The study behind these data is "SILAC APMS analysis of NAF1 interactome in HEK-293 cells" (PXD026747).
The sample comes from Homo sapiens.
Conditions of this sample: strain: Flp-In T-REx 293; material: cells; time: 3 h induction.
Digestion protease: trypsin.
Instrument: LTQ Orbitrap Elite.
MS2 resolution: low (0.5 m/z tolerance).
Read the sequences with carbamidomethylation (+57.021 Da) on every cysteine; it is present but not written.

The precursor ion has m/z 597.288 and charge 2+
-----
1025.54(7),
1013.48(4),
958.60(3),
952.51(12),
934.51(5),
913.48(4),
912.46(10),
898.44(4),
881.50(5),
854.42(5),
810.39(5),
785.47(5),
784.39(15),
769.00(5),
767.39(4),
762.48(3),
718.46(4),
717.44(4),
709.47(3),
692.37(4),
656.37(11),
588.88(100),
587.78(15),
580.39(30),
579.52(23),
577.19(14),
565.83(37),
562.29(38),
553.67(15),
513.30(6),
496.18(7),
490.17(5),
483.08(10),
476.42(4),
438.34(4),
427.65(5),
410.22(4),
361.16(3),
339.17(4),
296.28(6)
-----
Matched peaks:
- 296.28: y2
- 496.18: y4
- 656.37: y5
- 784.39: y6
- 912.46: y7
- 1025.54: y8
- 513.30: y8^2
- 410.22: b4
- 898.44: b8
- 1013.48: b9
- 767.39: y6-NH3
- 881.50: b8-NH3
- 785.47: y6 iso1
- 913.48: y7 iso1
Peptide: APLQQCAEDR(+6.02), very strong, 99%
PTMs: a heavy SILAC label on R10 | Calculated mass: 1192.5602 Da | Matched intensity: 20% | Bond coverage: 7 of 9 | Protein's organism: Homo sapiens | Precursor neutral mass: 1192.561 Da